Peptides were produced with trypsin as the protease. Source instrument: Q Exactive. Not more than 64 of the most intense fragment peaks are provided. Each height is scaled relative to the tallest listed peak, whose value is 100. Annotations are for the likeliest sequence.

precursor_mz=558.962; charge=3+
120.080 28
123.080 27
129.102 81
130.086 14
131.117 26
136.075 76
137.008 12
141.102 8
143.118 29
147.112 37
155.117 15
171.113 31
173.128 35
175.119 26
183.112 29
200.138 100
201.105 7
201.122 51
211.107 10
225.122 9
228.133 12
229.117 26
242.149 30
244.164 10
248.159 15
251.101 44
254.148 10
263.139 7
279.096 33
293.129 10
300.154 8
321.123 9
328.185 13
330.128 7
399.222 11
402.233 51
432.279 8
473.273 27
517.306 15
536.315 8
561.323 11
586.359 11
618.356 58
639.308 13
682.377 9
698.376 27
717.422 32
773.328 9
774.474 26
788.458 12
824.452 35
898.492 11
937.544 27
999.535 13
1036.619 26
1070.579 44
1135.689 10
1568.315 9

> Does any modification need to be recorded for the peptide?
No reportable modification.

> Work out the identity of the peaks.
y1-H2O at 129.10; y1-NH3 at 130.09; imm Y at 136.08; y1 at 147.11; a2 at 200.14; b2-NH3 at 211.11; b2 at 228.13; y2 at 248.16; y4 at 432.28; y5 at 561.32; y6 at 698.38; y8 at 898.49; y9 at 999.54; y10 at 1070.58

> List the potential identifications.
{"NLDYVATSIHEAITK": "99%"}

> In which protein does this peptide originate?
Aspartate aminotransferase, cytoplasmic (EGK_19964, G7N0W0, Macaca mulatta), residues 401 to 415 (shared; other genes: 1).

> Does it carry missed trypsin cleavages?
No missed cleavages.

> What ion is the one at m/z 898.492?
The peak at m/z 898.492 is assigned to y8, which represents the last 8 residues (SIHEAITK), charge 1+.